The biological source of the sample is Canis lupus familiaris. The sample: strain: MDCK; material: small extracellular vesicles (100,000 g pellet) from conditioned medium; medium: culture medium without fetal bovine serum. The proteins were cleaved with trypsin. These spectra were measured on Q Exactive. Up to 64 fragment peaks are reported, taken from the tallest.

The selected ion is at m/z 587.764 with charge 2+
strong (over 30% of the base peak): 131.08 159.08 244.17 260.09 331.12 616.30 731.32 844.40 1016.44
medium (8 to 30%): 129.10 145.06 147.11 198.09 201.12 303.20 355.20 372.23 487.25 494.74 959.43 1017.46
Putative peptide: ASGDLDEDQPK - 0.99
Mods: none | Formula: C47H75N13O22 | Calculated mass: 1173.5150 Da | Intensity explained: 91% | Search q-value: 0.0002 | Neutral mass: 1173.513 Da | Order not shown by the fragments: A1-S2
Fragment assignments:
  129.10 y(1)-H2O
  131.08 a(2)
  145.06 internal SG
  147.11 y(1)
  159.08 b(2)
  198.09 b(3)-H2O
  244.17 y(2)
  260.09 internal SGD
  331.12 b(4)
  355.20 y(3)-NH3
  372.23 y(3)
  487.25 y(4)
  616.30 y(5)
  731.32 y(6)
  844.40 y(7)
  959.43 y(8)
  1016.44 y(9)